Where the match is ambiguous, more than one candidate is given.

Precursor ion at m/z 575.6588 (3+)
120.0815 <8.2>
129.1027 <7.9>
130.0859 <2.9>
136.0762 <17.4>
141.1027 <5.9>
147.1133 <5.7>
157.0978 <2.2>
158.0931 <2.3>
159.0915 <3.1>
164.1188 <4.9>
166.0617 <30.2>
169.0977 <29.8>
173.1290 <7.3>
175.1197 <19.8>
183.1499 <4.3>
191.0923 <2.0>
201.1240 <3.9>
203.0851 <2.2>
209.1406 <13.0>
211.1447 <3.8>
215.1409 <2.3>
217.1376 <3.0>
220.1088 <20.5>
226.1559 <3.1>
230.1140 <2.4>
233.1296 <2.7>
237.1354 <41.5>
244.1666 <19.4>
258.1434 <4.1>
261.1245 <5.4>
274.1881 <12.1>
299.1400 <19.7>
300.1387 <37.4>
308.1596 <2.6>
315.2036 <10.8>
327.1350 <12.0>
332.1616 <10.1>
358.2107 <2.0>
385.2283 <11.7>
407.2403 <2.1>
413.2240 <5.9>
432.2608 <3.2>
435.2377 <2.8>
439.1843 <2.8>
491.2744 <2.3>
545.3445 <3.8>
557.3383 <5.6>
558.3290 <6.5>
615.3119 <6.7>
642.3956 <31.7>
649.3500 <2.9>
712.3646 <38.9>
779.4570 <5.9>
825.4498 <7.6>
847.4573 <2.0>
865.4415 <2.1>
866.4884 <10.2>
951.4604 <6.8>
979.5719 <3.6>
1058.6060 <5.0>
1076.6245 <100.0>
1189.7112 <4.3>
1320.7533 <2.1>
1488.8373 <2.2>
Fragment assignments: y1-NH3+ (158.0931), y1+ (175.1197), a2+ (209.1406), b2+ (237.1354), internal ASV (258.1434), y2+ (274.1881), internal PAM (300.1387), internal PAMI (413.2240), y4+ (432.2608), internal PLSH (435.2377), y5+ (545.3445), y6+ (642.3956), b6+ (649.3500), y7+ (779.4570), y8+ (866.4884), y9+ (979.5719), y10-H2O+ (1058.6060), y10+ (1076.6245), y11+ (1189.7112), y12+ (1320.7533), y14+ (1488.8373)
Best candidate: VHPAMIPLSHPLASVR
Estimated probability: 99%
Mods: none | Formula: C78H129N23O19S | Calculated mass: 1723.9556 Da | Error: -0.6 ppm | Share of listed intensity explained: 47% | Bond coverage: 12 of 15 | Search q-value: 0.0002 | Protein match: Homoserine dehydrogenase (hom, A0ABY3YYX2) | Position in protein: 266-281 | Organism: Streptomyces rimosus | Precursor neutral mass: 1723.955 Da | Stretches of unproven order: V1-H2, P3-A4, A13-S14

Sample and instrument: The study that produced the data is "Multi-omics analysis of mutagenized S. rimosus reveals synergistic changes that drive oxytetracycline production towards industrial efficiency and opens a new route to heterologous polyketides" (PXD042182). Derived from Streptomyces rimosus subsp. rimosus. Sample details: material: cells. The protease here was trypsin. Measurements were performed with Q Exactive HF as the instrument. Processing: isotope clusters collapsed and converted to charge 1; other peaks left as measured.